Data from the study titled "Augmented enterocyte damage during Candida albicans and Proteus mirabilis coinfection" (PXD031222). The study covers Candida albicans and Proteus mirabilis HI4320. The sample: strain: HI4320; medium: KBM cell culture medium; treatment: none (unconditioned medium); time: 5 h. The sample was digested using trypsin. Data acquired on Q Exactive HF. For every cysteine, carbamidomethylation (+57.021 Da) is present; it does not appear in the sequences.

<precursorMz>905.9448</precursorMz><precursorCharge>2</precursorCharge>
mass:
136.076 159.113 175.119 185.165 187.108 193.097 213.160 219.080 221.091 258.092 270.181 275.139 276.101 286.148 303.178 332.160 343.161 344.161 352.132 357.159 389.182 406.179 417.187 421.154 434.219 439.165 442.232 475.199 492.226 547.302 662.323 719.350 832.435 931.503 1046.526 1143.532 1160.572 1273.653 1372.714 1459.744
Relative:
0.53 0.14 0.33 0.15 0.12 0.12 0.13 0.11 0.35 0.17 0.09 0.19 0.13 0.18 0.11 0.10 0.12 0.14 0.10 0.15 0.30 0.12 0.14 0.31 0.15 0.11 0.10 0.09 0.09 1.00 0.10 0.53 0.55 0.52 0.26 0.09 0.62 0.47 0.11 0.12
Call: YGMSVLNDVLGDLMQR - very high
Precursor error: -0.2 ppm | Intensity explained: 87% | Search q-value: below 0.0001 | From protein: Trigger factor (tig, B4EU52) | Species: Proteus mirabilis | Order not fixed by the main ion series: Y1-G2
Peaks accounted for: 136.076 is imm(Y); 159.113 is SV-CO internal; 175.119 is y1+; 185.165 is VL-CO internal; 187.108 is SV internal; 193.097 is a2+; 213.160 is VL internal; 219.080 is MS internal; 221.091 is b2+; 258.092 is GMS-H2O internal; 270.181 is VLG internal; 276.101 is GMS internal; 286.148 is y2-NH3+; 303.178 is y2+; 343.161 is LND internal; 352.132 is b3+; 417.187 is y3-NH3+; 421.154 is b4-H2O+; 434.219 is y3+; 439.165 is b4+; 442.232 is VLND internal; 547.302 is y4+; 662.323 is y5+; 719.350 is y6+; 832.435 is y7+; 931.503 is y8+; 1046.526 is y9+; 1143.532 is y10-NH3+; 1160.572 is y10+; 1273.653 is y11+; 1372.714 is y12+; 1459.744 is y13+